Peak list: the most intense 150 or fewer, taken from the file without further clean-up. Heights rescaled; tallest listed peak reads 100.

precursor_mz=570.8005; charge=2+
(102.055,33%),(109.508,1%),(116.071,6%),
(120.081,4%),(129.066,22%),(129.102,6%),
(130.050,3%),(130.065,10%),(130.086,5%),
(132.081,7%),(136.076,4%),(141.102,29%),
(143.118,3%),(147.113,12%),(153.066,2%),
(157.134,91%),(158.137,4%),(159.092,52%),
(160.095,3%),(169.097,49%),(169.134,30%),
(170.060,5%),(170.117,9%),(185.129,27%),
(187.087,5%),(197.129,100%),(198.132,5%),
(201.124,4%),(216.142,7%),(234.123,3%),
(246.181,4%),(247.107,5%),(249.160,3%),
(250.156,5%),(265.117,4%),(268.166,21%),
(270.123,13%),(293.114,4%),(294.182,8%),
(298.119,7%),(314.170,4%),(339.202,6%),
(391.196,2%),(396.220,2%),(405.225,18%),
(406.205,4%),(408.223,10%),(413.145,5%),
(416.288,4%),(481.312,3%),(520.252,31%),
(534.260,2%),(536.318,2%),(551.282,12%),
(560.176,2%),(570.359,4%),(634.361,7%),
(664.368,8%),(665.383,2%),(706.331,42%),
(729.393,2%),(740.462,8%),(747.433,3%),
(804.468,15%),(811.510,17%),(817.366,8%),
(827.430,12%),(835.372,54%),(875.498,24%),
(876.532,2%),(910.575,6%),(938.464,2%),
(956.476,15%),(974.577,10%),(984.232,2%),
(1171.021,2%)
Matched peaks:
m/z 147.113: y1
m/z 294.182: y2
m/z 408.223: y3
m/z 551.282: y4
m/z 664.368: y5
m/z 827.430: y6
m/z 956.476: y7
m/z 185.129: b2
m/z 314.170: b3
m/z 129.102: y1-H2O
m/z 130.086: y1-NH3
m/z 391.196: y3-NH3
m/z 534.260: y4-NH3
m/z 938.464: y7-H2O
m/z 157.134: a2
m/z 102.055: imm E
m/z 120.081: imm F
m/z 136.076: imm Y
m/z 158.137: a2 isotope
Suggested sequence: AIEYLE(me)NFK, probability 90%
Mods: methylation on E6
Formula: C54H81N11O16
Theoretical neutral mass: 1139.5863 Da
Mass error: +0.2 ppm
Matched intensity: 27%
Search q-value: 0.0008
Organism: Bacillus subtilis

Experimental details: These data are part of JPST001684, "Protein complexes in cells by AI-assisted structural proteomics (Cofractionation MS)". Sample species: Bacillus subtilis subsp. subtilis str. 168. Conditions of this sample: strain: 168. The protease used was trypsin. The instrument used was Q Exactive.